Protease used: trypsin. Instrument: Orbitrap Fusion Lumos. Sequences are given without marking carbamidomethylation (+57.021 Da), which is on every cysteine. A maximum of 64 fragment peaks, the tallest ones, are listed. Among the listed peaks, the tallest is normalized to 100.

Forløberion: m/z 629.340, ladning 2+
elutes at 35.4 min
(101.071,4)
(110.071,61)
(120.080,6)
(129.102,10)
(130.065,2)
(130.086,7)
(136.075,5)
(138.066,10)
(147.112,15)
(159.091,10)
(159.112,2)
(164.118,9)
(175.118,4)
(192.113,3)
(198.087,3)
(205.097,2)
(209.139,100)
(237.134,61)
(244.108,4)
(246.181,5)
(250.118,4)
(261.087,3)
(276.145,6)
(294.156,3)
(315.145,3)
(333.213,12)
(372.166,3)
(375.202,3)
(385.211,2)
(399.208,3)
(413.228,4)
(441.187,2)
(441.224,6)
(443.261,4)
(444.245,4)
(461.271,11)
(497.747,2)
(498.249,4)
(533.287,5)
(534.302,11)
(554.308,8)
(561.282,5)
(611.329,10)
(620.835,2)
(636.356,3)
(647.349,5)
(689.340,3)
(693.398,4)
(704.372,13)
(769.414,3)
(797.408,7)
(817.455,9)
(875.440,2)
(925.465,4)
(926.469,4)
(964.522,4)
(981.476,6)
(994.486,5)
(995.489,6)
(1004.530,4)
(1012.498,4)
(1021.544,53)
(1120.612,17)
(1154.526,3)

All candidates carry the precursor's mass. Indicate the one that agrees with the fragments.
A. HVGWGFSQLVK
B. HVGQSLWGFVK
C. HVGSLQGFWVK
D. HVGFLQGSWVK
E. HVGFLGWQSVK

Candidate E.

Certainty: 0.99
Peak labels: 101.071: immonium Q | 110.071: immonium H | 120.080: immonium F | 129.102: y1-18 | 130.086: y1-17 | 147.112: y1 | 159.091: immonium W | 205.097: int GF | 209.139: a2 | 237.134: b2 | 244.108: int GW | 246.181: y2 | 276.145: b3-18 | 294.156: b3 | 315.145: int WQ | 333.213: y3 | 372.166: int GWQ | 375.202: int GFLG | 399.208: b7(2+) | 413.228: a4 | 441.224: b4 | 443.261: y4-18 | 444.245: y4-17 | 461.271: y4 | 497.747: b9-18(2+) | 554.308: b5 | 611.329: b6 | 647.349: y5 | 704.372: y6 | 769.414: a7 | 797.408: b7 | 817.455: y7 | 925.465: b8 | 926.469: b8 isotope | 964.522: y8 | 994.486: b9-18 | 995.489: b9-18 isotope | 1012.498: b9 | 1021.544: y9 | 1120.612: y10